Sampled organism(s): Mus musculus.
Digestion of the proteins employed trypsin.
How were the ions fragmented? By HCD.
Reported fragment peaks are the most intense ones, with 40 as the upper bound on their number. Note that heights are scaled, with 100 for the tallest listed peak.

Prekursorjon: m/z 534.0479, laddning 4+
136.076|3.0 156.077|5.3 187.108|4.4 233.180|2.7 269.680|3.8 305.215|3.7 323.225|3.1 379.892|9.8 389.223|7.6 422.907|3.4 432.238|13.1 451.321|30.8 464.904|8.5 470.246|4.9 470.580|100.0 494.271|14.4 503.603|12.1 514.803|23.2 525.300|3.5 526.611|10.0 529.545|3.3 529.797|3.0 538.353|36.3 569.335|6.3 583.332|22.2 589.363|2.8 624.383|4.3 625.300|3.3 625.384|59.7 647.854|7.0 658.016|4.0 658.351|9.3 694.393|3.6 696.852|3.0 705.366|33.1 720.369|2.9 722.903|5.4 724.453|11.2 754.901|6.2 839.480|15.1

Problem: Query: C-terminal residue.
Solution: Residue: lysine (K).

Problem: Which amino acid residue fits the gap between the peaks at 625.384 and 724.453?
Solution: gap=99.069; residue=valine (V); residue mass=99.068

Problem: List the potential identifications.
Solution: [+304.2071]-RGPLWNHEDVSSK[+304.2071] (confident)

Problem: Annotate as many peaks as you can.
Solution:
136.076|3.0 [?] 156.077|5.3 [?] 187.108|4.4 [internal VS] 233.180|2.7 [?] 269.680|3.8 [y2^2+] 305.215|3.7 [tag ion] 323.225|3.1 [?] 379.892|9.8 [?] 389.223|7.6 [b7^3+] 422.907|3.4 [?] 432.238|13.1 [b8^3+] 451.321|30.8 [y1] 464.904|8.5 [?] 470.246|4.9 [?] 470.580|100.0 [b9^3+] 494.271|14.4 [?] 503.603|12.1 [b10^3+] 514.803|23.2 [b6^2+] 525.300|3.5 [?] 526.611|10.0 [?] 529.545|3.3 [prec-H2O^4+] 529.797|3.0 [prec-NH3^4+] 538.353|36.3 [y2] 569.335|6.3 [?] 583.332|22.2 [b7^2+] 589.363|2.8 [?] 624.383|4.3 [?] 625.300|3.3 [?] 625.384|59.7 [y3] 647.854|7.0 [b8^2+] 658.016|4.0 [?] 658.351|9.3 [?] 694.393|3.6 [?] 696.852|3.0 [b9-NH3^2+] 705.366|33.1 [b9^2+] 720.369|2.9 [?] 722.903|5.4 [?] 724.453|11.2 [y4] 754.901|6.2 [b10^2+] 839.480|15.1 [y5]

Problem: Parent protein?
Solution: FRY like transcription coactivator (Fryl, F8VQ05), residues 1763 to 1775.

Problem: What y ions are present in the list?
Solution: y1, y2, y3, y4 and y5.

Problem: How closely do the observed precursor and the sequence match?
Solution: Error in ppm: +0.1 (calculated m/z 534.0479).

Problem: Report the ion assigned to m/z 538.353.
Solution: m/z 538.353 is labelled y2, which refers to the last 2 residues (SK), charge 1+.